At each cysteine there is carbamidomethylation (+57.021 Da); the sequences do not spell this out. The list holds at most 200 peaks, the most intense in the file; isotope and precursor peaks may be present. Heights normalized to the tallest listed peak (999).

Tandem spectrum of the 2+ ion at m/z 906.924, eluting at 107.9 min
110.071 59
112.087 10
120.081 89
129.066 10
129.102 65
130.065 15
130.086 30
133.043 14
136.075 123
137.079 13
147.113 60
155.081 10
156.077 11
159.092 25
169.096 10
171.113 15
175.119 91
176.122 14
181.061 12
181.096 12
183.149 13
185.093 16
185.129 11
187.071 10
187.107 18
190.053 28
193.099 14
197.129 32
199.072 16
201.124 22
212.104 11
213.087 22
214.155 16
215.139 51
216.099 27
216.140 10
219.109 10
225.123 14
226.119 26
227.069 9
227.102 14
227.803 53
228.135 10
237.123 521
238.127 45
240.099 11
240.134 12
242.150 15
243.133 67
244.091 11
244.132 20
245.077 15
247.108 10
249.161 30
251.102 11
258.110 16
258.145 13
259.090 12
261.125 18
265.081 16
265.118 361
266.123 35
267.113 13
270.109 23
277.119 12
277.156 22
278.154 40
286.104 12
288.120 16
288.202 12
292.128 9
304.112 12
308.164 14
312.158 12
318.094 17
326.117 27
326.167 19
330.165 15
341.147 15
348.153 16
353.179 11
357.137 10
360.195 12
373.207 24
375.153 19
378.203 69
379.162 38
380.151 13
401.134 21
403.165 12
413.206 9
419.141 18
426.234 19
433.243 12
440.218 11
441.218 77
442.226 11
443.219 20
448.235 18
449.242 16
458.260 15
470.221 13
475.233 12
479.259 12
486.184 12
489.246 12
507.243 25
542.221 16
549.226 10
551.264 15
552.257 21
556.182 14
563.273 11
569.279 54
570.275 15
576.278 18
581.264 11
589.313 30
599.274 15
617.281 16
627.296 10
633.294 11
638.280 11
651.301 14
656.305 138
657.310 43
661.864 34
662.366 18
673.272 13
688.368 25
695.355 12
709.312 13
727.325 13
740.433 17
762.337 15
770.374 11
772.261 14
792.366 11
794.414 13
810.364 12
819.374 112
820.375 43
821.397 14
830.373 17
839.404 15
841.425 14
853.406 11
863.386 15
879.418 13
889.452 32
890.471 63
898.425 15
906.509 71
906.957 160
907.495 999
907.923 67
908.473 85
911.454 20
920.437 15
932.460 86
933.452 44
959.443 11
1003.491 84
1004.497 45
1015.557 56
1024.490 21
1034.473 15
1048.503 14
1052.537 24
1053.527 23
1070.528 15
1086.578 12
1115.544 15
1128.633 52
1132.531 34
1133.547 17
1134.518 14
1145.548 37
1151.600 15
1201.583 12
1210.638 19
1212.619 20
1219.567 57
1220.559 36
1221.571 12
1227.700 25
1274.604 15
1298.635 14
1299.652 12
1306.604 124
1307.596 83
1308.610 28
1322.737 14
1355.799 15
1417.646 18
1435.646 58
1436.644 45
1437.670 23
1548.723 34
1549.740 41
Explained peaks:
* 147.113 = y1 +K
* 278.154 = y2 +M
* 441.218 = y3 +Y
* 569.279 = y4 +Q
* 656.305 = y5 +S
* 819.374 = y6 +Y
* 932.460 = y7 +L
* 1003.491 = y8 +A
* 1132.531 = y9 +E
* 1219.567 = y10 +S
* 1306.604 = y11 +S
* 1435.646 = y12 +E
* 1548.723 = y13 +L
* 265.118 = b2 +TY
* 378.203 = b3 +L
* 507.243 = b4 +E
* 810.364 = b7 +SSE
* 129.102 = y1-H2O
* 130.086 = y1-NH3
* 261.125 = y2-NH3
* 551.264 = y4-H2O
* 552.257 = y4-NH3
* 1417.646 = y12-H2O
* 709.312 = y12-H2O++
* 247.108 = b2-H2O
* 360.195 = b3-H2O
* 863.386 = b8-H2O
* 237.123 = a2
* 185.129 = AL internal
* 215.139 = LE-CO internal
* 216.099 = SQ internal
* 225.123 = LE-H2O internal
* 243.133 = LE internal
* 249.161 = YL-CO internal
* 251.102 = YS internal
* 270.109 = SEA-H2O internal
* 277.156 = YL internal
* 286.104 = ESS-H2O internal
* 288.120 = SEA internal
* 292.128 = QY internal
* 304.112 = ESS internal
* 312.158 = LES-H2O internal
* 330.165 = LES internal
* 375.153 = SSEA internal
* 379.162 = YSQ internal
* 542.221 = YSQY internal
* 136.075 = imm(Y)
* 137.079 = imm(Y) 13C
* 216.140 = LE-CO internal 13C
* 238.127 = a2 13C
* 266.123 = b2 13C
* 657.310 = y5 13C
* 820.375 = y6 13C
* 1004.497 = y8 13C
* 1307.596 = y11 13C
* 1308.610 = y11 13C2
* 1436.644 = y12 13C
Plausible peptides:
- TYLESSEALYSQYMK (0.99)
Chemical formula: C81H121N17O28S | Monoisotopic mass: 1811.8288 Da | Bonds covered: 13 of 14 | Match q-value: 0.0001 | Residues the ladder does not order: T1-Y2

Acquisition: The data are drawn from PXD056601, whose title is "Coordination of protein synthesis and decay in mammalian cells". The sample comes from Mus musculus. The peptides come from proteins digested with trypsin. For these measurements the instrument was Orbitrap Exploris 480 and fragmentation was done by HCD.